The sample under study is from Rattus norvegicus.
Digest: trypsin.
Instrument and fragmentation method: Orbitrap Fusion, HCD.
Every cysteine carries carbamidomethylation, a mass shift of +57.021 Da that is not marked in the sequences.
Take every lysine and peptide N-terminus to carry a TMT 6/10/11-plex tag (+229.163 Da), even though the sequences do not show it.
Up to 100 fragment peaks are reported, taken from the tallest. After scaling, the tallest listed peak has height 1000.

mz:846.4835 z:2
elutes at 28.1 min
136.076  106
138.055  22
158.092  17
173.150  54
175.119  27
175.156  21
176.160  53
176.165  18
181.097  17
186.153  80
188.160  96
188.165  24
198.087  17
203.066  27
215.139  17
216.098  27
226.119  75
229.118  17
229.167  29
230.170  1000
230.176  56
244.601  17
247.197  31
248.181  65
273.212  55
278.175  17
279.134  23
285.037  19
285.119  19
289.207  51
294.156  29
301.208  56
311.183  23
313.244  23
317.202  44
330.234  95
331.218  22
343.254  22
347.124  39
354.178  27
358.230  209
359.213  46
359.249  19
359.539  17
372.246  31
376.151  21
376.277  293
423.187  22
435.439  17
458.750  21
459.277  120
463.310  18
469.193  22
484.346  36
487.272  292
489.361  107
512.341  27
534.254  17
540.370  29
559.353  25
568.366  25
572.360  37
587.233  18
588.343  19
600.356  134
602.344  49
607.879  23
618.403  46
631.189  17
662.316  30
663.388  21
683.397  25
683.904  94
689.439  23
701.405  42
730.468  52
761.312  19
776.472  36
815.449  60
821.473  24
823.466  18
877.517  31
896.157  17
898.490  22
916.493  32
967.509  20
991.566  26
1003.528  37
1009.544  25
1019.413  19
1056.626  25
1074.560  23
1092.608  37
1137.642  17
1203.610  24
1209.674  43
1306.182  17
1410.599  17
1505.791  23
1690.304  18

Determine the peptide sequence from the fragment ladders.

The precursor at m/z 846.4835, charge 2+, has a neutral mass of 1690.952 Da.

y ions in order from the C-terminus, measured from water plus a proton (19.018):
y1 376.277: +357.259 = K(+229.16)
y2 489.361: +113.084 = L/I
y3 618.403: +129.042 = E
y4 689.439: +71.036 = A
y5 776.472: +87.033 = S
y6 877.517: +101.045 = T
y7 991.566: +114.049 = N
y8 1092.608: +101.042 = T
From: last y ion; to: whole peptide (MH+); difference: 599.35 = an unassigned stretch

b ladder, starting at 1.007 for a proton, read from the N-terminus:
b1 358.230: +357.223 = Q with the terminal +229.16
b2 487.272: +129.042 = E
b3 600.356: +113.084 = L/I
b4 701.405: +101.049 = T
b5 815.449: +114.044 = N
b6 916.493: +101.044 = T
b7 1003.528: +87.035 = S
b8 1074.560: +71.032 = A
b9 1203.610: +129.050 = E
The last b ion falls 470.34 short of MH+ minus water, which corresponds to perhaps K(+229.16) + L/I (order unknown)

The assignment is QELTNTSAELK, and calculation gives its mass as 1690.951 Da. Telling L from I takes more than these masses.

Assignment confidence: confident
Peak assignments: intact tag 230.17; a1 330.23; b1 358.23; y1-NH3 359.25; y1 376.28; a2 459.28; b2 487.27; y2 489.36; a3 572.36; b3 600.36; y3 618.40; b4-H2O 683.40; y4 689.44; b4 701.41; y5 776.47; b5 815.45; y6 877.52; b6-H2O 898.49; b6 916.49; y7 991.57; b7 1003.53; b8 1074.56; y8 1092.61; b9 1203.61